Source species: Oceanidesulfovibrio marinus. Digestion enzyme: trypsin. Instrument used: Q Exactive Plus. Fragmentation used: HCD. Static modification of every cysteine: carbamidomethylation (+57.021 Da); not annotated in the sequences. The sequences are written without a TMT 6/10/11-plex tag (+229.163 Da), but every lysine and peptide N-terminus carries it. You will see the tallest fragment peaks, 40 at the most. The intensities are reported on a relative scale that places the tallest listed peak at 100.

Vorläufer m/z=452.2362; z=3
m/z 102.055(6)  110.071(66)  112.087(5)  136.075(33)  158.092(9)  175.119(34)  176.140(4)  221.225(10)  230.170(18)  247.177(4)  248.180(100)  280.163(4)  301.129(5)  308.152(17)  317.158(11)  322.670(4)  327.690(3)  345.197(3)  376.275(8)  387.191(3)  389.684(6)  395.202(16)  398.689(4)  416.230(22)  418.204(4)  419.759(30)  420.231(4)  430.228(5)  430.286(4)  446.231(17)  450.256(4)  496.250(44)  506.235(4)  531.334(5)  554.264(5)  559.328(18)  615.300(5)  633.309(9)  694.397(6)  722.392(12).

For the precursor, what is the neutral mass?
1353.687 Da, the result of (m/z minus 1.00728) times 3.

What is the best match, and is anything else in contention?
LSEYHTGYR [confident, 99%]

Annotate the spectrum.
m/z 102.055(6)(immonium E)  110.071(66)(immonium H)  112.087(5)(immonium R-NH3)  136.075(33)(immonium Y)  158.092(9)(y1-NH3)  175.119(34)(y1)  176.140(4)(unassigned)  221.225(10)(unassigned)  230.170(18)(whole tag)  247.177(4)(unassigned)  248.180(100)(unassigned)  280.163(4)(unassigned)  301.129(5)(internal YH)  308.152(17)(y5-H2O 2+)  317.158(11)(y5 2+)  322.670(4)(unassigned)  327.690(3)(unassigned)  345.197(3)(unassigned)  376.275(8)(unassigned)  387.191(3)(unassigned)  389.684(6)(y6-H2O 2+)  395.202(16)(y3)  398.689(4)(y6 2+)  416.230(22)(unassigned)  418.204(4)(unassigned)  419.759(30)(unassigned)  420.231(4)(unassigned)  430.228(5)(b5 2+)  430.286(4)(b2)  446.231(17)(p-H2O 3+)  450.256(4)(unassigned)  496.250(44)(y4)  506.235(4)(unassigned)  531.334(5)(a3)  554.264(5)(unassigned)  559.328(18)(b3)  615.300(5)(y5-H2O)  633.309(9)(y5)  694.397(6)(a4)  722.392(12)(b4).

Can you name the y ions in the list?
y1, y3, y4, y5 and y6.

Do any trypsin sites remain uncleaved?
Missed cleavages: none.